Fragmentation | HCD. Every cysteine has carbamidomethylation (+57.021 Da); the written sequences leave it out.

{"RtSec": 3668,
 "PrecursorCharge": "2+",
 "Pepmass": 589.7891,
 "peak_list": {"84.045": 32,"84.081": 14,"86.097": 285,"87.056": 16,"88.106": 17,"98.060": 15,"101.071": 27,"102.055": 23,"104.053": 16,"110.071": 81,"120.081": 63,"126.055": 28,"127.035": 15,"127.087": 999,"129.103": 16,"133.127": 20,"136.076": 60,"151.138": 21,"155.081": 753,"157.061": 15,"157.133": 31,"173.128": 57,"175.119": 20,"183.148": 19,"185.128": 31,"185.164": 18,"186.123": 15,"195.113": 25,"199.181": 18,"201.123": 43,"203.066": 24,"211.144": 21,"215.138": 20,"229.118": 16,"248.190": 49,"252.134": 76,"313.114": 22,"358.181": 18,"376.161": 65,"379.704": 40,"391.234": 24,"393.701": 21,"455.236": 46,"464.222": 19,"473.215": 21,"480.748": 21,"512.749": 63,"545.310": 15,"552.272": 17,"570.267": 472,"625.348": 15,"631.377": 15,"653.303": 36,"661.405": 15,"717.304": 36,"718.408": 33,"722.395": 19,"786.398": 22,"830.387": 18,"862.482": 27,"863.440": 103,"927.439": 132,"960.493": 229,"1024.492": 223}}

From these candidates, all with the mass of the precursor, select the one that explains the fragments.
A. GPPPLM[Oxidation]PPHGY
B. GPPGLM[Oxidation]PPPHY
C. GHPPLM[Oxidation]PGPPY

A
b and y ions matched to peaks: 11 for A, 6 for B and 0 for C.

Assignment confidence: very high
Peak identities: immonium L/I (86.097), immonium M (104.053), immonium H (110.071), a2 (127.087), immonium Y (136.076), b2 (155.081), int. PL-CO (183.148), int. PP (195.113), int. PL (211.144), b3 (252.134), int. PLM[Oxidation] (358.181), y3 (376.161), y8(2+) (464.222), y4 (473.215), y9-CH4SO(2+) (480.748), y9(2+) (512.749), b6-CH4SO (545.310), y5 (570.267), y6-CH4SO (653.303), y6 (717.304), y7 (830.387), y8-CH4SO (863.440), y8 (927.439), y9-CH4SO (960.493), y9 (1024.492)